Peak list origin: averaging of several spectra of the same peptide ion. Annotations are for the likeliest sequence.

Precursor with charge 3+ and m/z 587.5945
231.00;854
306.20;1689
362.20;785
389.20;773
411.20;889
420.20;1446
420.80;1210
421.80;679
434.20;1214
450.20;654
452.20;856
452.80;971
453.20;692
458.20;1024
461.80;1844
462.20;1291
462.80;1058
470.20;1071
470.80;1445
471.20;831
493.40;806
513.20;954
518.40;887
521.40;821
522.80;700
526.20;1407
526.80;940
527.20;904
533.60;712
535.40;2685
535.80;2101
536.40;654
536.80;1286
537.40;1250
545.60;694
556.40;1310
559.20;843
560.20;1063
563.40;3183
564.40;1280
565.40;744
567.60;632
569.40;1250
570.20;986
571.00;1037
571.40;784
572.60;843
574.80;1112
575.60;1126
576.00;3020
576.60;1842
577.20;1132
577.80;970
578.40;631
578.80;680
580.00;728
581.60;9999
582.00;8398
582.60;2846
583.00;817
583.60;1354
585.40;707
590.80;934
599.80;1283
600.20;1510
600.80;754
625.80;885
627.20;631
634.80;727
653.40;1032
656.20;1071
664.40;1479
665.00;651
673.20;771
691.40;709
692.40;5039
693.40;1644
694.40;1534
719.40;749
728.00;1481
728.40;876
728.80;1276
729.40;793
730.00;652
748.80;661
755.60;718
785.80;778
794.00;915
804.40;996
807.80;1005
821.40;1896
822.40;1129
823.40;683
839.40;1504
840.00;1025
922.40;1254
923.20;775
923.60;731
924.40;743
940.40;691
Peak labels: y2 +MR = 306.20, y3 +Q = 434.20, y4 +E = 563.40, y5 +E = 692.40, y6 +E = 821.40, y7 +T = 922.40, y10²⁺ +C[Carbamidomethyl]GE = 634.80, y11²⁺ +L = 691.40, b4 = 493.40, b5 +C[Carbamidomethyl] = 653.40, b7 +GE = 839.40, b7²⁺ = 420.20, b8 +T = 940.40, b8²⁺ = 470.80, b9²⁺ +E = 535.40, b10²⁺ +E = 599.80, b11²⁺ +E = 664.40, b12²⁺ +Q = 728.40, b13²⁺ +M = 794.00, y6-NH3 = 804.40, b3-H2O = 362.20, y6²⁺ or b7-H2O²⁺ = 411.20, y7²⁺ or b8-H2O²⁺ = 461.80, y8²⁺ or b9-H2O²⁺ = 526.20, precursor-H2O³⁺ = 581.60, y4 iso1 = 564.40, y6 iso1 = 822.40
What it could be:
1. KHNLC[Carbamidomethyl]GETEEEQMR 0.99
Modified residues: carbamidomethylation on C5
Molecular formula: C69H113N23O27S2
Theoretical neutral mass: 1759.7618 Da
Cleavages seen: 10 of 13
Stretches of unproven order: K1-N3, G6-E7

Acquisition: Organism of origin: Danio rerio. Note that fragmentation was by CID. Expect fragment mass errors of up to 0.5 m/z.